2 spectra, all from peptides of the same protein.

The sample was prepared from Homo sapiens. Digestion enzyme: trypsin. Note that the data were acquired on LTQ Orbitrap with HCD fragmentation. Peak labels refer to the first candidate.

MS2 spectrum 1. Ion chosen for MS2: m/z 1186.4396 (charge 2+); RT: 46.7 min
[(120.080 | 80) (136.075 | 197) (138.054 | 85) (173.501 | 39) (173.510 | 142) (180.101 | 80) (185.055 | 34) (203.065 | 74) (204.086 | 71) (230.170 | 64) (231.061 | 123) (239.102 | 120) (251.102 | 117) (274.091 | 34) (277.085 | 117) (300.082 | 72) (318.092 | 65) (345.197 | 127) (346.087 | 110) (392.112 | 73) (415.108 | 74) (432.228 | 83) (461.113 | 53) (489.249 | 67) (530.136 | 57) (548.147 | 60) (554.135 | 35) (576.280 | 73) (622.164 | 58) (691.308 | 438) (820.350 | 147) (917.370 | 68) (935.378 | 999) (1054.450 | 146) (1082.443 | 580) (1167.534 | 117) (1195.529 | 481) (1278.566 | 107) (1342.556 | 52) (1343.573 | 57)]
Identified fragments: 239.102: y2, 345.197: b1, 432.228: b2, 489.249: b3, 576.280: b4, 691.308: b5, 820.350: b6, 935.378: b7, 1082.443: b8, 1195.529: b9, 1342.556: b10, 917.370: b7-H2O, 1278.566: b10-CH4SO, 1054.450: a8, 1167.534: a9, 185.055: internal SD-H2O, 203.065: internal SD, 231.061: internal DD, 277.085: internal M[Oxidation]E, 300.082: internal DDS-H2O, 318.092: internal DDS, 346.087: internal DDD, 392.112: internal M[Oxidation]ED, 461.113: internal DDDD, 120.080: immonium F, 136.075: immonium Y, 230.170: tag ion
Best match: [TMT6plex]-DSGSDEDFLM[Oxidation]EDDDDSDYG
Probability correct: 99%
Lower-ranked matches: nothing close

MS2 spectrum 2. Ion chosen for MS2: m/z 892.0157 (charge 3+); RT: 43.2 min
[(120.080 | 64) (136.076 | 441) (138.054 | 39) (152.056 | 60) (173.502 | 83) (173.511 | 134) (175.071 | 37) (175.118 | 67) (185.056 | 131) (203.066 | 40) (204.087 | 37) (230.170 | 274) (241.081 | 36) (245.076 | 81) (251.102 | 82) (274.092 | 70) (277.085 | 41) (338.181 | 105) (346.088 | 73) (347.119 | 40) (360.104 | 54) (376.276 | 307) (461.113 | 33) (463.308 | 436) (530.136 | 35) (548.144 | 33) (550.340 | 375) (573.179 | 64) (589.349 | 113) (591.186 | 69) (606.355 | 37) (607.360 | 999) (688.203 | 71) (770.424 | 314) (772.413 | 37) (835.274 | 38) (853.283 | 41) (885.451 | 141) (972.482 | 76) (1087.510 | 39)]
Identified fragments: 376.276: y1, 463.308: y2, 550.340: y3, 607.360: y4, 770.424: y5, 885.451: y6, 972.482: y7, 1087.510: y8, 203.066: b2, 347.119: b4, 591.186: b6, 853.283: b8, 589.349: y4-H2O, 185.056: b2-H2O, 573.179: b6-H2O, 688.203: b7-H2O, 835.274: b8-H2O, 175.071: a2, 245.076: internal DE, 277.085: internal M[Oxidation]E, 346.088: internal DDD, 360.104: internal DED, 461.113: internal DDDD, 120.080: immonium F, 136.076: immonium Y, 230.170: tag ion
Best match: DSGSDEDFLM[Oxidation]EDDDDSDYGSSK[TMT6plex]
Probability correct: 99%
Lower-ranked matches: nothing close

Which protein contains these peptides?
Nuclear ubiquitous casein and cyclin-dependent kinase substrate 1 (NUCKS1, Q9H1E3).

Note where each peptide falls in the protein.
DSGSDEDFLMEDDDDSDYG (129-147), DSGSDEDFLMEDDDDSDYGSSK (129-150).

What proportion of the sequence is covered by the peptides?
They cover 9% of the protein, 22 of its 243 residues.